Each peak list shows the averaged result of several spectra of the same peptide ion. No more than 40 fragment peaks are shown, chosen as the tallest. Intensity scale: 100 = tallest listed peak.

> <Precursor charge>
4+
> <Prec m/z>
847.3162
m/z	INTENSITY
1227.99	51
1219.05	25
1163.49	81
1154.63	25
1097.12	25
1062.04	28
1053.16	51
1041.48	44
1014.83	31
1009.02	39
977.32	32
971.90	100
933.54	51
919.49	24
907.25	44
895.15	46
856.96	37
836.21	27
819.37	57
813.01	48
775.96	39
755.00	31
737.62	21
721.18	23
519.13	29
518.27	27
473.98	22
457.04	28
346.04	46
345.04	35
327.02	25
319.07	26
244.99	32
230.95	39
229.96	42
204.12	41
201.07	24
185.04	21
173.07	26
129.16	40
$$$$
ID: GGDDEDDDLEDEEDDEKADEDKADSDAEDGK 99%
PTMs: none | Monoisotopic mass: 3385.2357 Da | Backbone bonds with an ion: 19 of 30 | Protein match: Calreticulin (CRT, Q9SP22) | Residues: 380-410 | Organism: Zea mays | Residues whose order the peaks leave open: G1-D3, D15-D21, S25-D26, A27-E28, G30-K31
Fragment annotation: 971.90 is y26^3; 1163.49 is y21^2; 1053.16 is y28^3; 933.54 is y25^3; 1227.99 is y22^2; 895.15 is y24^3; 1041.48 is y19^2; 907.25 is y9; 229.96 is b3; 204.12 is y2; 775.96 is y21^3; 856.96 is y23^3; 345.04 is b4; 977.32 is y18^2; 1014.83 is y27^3; 519.13 is y5; 1062.04 is b29^3; 457.04 is b5-17; 836.21 is y8; 518.27 is y10^2; 319.07 is y3; 173.07 is b4^2; 1097.12 is y20-18^2; 1154.63 is y21-18^2; 327.02 is b4-18; 1219.05 is y22-18^2; 919.49 is y17^2; 721.18 is y7; 473.98 is b5; 737.62 is y20^3

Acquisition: Organism: Zea mays. Fragmentation mode: HCD. Expect fragment mass errors of up to 0.5 m/z.